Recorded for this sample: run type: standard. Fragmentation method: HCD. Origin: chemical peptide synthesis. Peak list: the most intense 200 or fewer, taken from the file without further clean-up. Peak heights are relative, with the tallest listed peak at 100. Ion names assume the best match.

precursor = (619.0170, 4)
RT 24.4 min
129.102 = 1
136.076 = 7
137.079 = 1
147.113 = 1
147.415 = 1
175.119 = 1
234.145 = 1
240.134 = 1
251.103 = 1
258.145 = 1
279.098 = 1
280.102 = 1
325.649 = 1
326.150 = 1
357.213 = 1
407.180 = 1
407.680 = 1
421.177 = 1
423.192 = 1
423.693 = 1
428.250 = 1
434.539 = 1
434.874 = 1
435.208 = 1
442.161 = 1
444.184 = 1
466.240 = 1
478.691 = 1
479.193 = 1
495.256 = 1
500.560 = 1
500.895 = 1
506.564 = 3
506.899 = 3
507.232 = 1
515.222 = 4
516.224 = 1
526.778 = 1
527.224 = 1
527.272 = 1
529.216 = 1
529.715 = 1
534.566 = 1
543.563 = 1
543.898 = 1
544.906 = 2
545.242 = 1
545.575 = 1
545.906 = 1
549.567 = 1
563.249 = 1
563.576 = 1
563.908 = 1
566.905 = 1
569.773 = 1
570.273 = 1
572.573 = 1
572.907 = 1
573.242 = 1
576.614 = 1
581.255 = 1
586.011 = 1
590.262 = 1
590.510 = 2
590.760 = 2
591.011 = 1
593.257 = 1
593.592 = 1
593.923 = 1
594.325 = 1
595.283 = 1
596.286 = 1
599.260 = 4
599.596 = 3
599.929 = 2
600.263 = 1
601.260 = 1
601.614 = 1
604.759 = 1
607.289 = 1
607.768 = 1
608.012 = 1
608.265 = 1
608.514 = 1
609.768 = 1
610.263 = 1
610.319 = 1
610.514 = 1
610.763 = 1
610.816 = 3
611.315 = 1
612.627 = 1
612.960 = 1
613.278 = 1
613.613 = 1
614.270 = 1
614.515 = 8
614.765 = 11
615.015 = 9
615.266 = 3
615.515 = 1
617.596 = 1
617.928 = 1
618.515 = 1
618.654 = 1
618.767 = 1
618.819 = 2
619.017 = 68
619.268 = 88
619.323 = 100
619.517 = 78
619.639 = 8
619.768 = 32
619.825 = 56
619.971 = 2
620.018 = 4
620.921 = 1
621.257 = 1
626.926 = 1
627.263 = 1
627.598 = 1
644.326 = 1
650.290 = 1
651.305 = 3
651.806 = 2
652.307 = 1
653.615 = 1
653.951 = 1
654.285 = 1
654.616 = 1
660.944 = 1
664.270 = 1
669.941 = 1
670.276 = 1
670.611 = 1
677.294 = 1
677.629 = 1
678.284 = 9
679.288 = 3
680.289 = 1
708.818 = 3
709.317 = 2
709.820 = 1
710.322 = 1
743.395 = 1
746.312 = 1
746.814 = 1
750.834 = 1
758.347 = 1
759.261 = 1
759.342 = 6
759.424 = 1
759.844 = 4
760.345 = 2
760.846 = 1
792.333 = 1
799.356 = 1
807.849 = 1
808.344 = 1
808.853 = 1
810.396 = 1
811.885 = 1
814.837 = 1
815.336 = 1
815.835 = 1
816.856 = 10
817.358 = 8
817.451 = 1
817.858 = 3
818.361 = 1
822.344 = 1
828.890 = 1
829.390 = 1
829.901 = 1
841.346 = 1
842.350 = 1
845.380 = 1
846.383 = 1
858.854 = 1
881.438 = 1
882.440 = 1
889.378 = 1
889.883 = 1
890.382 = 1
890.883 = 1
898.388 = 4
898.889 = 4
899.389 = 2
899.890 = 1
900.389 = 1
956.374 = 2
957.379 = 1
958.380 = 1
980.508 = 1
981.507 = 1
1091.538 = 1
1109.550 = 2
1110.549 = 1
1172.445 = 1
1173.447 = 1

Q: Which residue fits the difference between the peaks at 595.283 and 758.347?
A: A gap of 163.064 fits tyrosine (Y), residue mass 163.063.

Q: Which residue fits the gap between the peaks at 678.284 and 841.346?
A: The spacing of 163.062 matches tyrosine (Y), whose residue mass is 163.063.

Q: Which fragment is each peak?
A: y1 (175.119), y3 (466.240), y4 (595.283), y5 (758.347), y6 (845.380), y6^2+ (423.192), y8^2+ (569.773), y9^2+ (651.305), y9^3+ (434.539), y10^2+ (708.818), y11^2+ (759.342), y11^3+ (506.564), y12^2+ (816.856), y12^3+ (544.906), y13^2+ (898.388), y13^3+ (599.260), y14^3+ (653.615), y15^3+ (677.294), y18^4+ (590.262), b4 (444.184), b5 (515.222), b6 (678.284), b7 (841.346), b7^2+ (421.177), b8 (956.374), b8^2+ (478.691), b9^2+ (529.216), b10 (1172.445), b12^2+ (746.312), b13^2+ (814.837), b13^3+ (543.563), b14^3+ (572.573), b15^3+ (626.926), b16^3+ (669.941), y11-NH3^2+ (750.834), y12-H2O^2+ (807.849), y13-H2O^2+ (889.378), a6 (650.290), precursor-H2O^4+ (614.515), precursor-NH3^4+ (614.765), precursor^4+ (619.017), int. SY (251.103), int. YD (279.098), int. YYD (442.161), Imm-Y (136.076), Imm-Y iso1 (137.079), int. YD iso1 (280.102), y6^2+ iso1 (423.693), y9^3+ iso1 (434.874), y9^3+ iso2 (435.208), b8^2+ iso1 (479.193), y11^3+ iso1 (506.899), y11^3+ iso2 (507.232), b5 iso1 (516.224), b9^2+ iso1 (529.715), b13^3+ iso1 (543.898), y12^3+ iso1 (545.242), y12^3+ iso2 (545.575), y12^3+ iso3 (545.906), y8^2+ iso1 (570.273), b14^3+ iso1 (572.907), b14^3+ iso2 (573.242), y18^4+ iso1 (590.510), y18^4+ iso2 (590.760), y18^4+ iso3 (591.011), y4 iso1 (596.286), y13^3+ iso1 (599.596), y13^3+ iso2 (599.929), y13^3+ iso3 (600.263), precursor-NH3^4+ iso1 (615.015), precursor-NH3^4+ iso2 (615.266), precursor-NH3^4+ iso3 (615.515), precursor^4+ iso1 (619.268), precursor^4+ iso2 (619.517), precursor^4+ iso3 (619.768), b15^3+ iso1 (627.263), b15^3+ iso2 (627.598), y9^2+ iso1 (651.806), y9^2+ iso2 (652.307), y14^3+ iso1 (653.951), y14^3+ iso2 (654.285), y14^3+ iso3 (654.616), b16^3+ iso1 (670.276), b16^3+ iso2 (670.611), y15^3+ iso1 (677.629), b6 iso1 (679.288), b6 iso2 (680.289), y10^2+ iso1 (709.317), y10^2+ iso2 (709.820), y10^2+ iso3 (710.322), b12^2+ iso1 (746.814), y11^2+ iso1 (759.844), y11^2+ iso2 (760.345), y11^2+ iso3 (760.846), y12-H2O^2+ iso1 (808.344), y12-H2O^2+ iso2 (808.853), b13^2+ iso1 (815.336), b13^2+ iso2 (815.835), y12^2+ iso1 (817.358), y12^2+ iso2 (817.858), y12^2+ iso3 (818.361), b7 iso1 (842.350), y6 iso1 (846.383), y13-H2O^2+ iso1 (889.883), y13-H2O^2+ iso2 (890.382), y13-H2O^2+ iso3 (890.883), y13^2+ iso1 (898.889), y13^2+ iso2 (899.389), y13^2+ iso3 (899.890), b8 iso1 (957.379), b8 iso2 (958.380), b10 iso1 (1173.447)

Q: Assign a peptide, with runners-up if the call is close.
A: DRGDAYYDTDYRHSYEYQR - confident, 99%